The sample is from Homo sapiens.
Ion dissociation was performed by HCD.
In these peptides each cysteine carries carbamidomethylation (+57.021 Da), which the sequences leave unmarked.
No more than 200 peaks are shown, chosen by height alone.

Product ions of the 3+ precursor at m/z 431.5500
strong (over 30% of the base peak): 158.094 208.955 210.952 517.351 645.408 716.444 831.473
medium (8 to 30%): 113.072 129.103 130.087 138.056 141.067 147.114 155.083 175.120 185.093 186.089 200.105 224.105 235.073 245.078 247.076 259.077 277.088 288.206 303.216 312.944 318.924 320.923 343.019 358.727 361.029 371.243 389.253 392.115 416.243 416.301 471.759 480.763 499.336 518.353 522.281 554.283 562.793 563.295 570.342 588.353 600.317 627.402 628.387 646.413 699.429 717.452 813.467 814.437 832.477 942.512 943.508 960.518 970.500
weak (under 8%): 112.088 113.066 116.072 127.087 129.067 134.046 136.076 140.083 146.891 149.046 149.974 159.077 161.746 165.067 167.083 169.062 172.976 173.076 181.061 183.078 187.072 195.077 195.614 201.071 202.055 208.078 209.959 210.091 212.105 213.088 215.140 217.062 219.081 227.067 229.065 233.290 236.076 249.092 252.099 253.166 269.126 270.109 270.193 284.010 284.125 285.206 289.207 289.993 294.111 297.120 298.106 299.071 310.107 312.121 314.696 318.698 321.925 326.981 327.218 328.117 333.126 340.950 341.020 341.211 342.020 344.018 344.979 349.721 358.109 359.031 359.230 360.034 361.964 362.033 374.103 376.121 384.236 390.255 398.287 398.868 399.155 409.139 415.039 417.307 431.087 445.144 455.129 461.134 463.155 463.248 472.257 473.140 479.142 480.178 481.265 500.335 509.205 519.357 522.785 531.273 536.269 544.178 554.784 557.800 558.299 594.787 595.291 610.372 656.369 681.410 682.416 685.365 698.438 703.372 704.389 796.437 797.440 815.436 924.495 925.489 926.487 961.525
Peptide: NAM[Oxidation]EDAQTLRK (high)
Molecular formula: C51H89N17O20S
Calculated monoisotopic mass: 1291.6190 Da
Precursor mass error: +7.0 ppm
Explained intensity: 43%
Bond coverage: 9 of 10
Species: Homo sapiens
Observed mass: 1291.628 Da
Order taken from the database: N1-A2
Ion assignments: [(112.088, "imm. R-NH3"), (129.103, "y_1-H2O"), (130.087, "y_1-NH3"), (147.114, "y_1"), (158.094, "a_2"), (169.062, "b_2-NH3"), (186.089, "b_2"), (269.126, "b_3-CH4SO"), (285.206, "y_2-H2O"), (303.216, "y_2"), (314.696, "y_5-NH3++"), (333.126, "b_3"), (349.721, "y_6-H2O++"), (358.727, "y_6++"), (359.230, "y_6++ 13C"), (371.243, "internal TLR"), (374.103, "internal M[Oxidation]ED-H2O"), (392.115, "internal M[Oxidation]ED"), (398.287, "y_3-H2O"), (416.243, "y_7++"), (416.301, "y_3"), (417.307, "y_3 13C"), (445.144, "b_4-NH3"), (463.155, "internal AM[Oxidation]ED"), (471.759, "y_8-H2O++"), (472.257, "y_8-H2O++ 13C"), (480.763, "y_8++"), (481.265, "y_8++ 13C"), (499.336, "y_4-H2O"), (500.335, "y_4-H2O 13C"), (517.351, "y_4"), (518.353, "y_4 13C"), (519.357, "y_4 13C2"), (522.281, "y_9-CH4SO++"), (522.785, "y_9-CH4SO++ 13C"), (554.283, "y_9++"), (554.784, "y_9++ 13C"), (627.402, "y_5-H2O"), (628.387, "y_5-NH3"), (645.408, "y_5"), (646.413, "y_5 13C"), (698.438, "y_6-H2O"), (716.444, "y_6"), (717.452, "y_6 13C"), (813.467, "y_7-H2O"), (831.473, "y_7"), (832.477, "y_7 13C"), (942.512, "y_8-H2O"), (943.508, "y_8-H2O 13C"), (960.518, "y_8"), (961.525, "y_8 13C")]